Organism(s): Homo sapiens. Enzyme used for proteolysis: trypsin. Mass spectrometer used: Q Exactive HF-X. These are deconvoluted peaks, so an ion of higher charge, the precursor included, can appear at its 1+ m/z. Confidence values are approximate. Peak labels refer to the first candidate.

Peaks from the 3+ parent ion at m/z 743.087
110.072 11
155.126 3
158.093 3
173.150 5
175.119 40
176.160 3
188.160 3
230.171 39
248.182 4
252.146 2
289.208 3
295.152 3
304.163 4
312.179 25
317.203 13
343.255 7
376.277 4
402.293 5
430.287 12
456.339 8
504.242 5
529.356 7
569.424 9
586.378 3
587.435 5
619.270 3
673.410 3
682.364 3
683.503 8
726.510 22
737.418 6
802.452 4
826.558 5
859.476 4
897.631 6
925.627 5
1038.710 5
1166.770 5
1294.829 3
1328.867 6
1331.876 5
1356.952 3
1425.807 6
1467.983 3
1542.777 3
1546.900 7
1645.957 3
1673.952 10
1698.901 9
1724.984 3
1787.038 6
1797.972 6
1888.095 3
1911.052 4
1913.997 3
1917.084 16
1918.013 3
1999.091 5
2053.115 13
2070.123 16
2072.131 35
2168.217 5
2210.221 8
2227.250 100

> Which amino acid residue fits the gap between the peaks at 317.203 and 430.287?
A difference of 113.084 is observed; it matches leucine or isoleucine (L/I), residue mass 113.084.

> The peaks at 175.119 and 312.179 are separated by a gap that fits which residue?
The gap amounts to 137.060; the matching residue is histidine (H) at residue mass 137.059.

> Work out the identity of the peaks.
175.119 = y1, 312.179 = y2, 682.364 = y5, 1425.807 = y10, 1698.901 = y13, 1797.972 = y14, 1911.052 = y15, 317.203 = b1, 430.287 = b2, 529.356 = b3, 586.378 = b4, 673.410 = b5, 802.452 = b6, 859.476 = b7, 1673.952 = b12, 1787.038 = b13, 158.093 = y1-NH3, 295.152 = y2-NH3, 289.208 = a1, 402.293 = a2, 1645.957 = a12, 737.418 = precursor-NH3+++, 2227.250 = precursor, 110.072 = immonium H, 230.171 = cleaved tag

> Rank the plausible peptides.
(tmt)-SLVGSEGLSK(tmt)EQLEHR [firm]

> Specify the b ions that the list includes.
b1, b2, b3, b4, b5, b6, b7, b12 and b13.

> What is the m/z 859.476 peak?
You are looking at b7 at m/z 859.476, which corresponds to the first 7 residues (SLVGSEG), charge 1+.

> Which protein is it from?
B-cell CLL/lymphoma 9-like protein (BCL9L, Q86UU0), residues 392 to 407.

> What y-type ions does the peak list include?
y1, y2, y5, y10, y13, y14 and y15.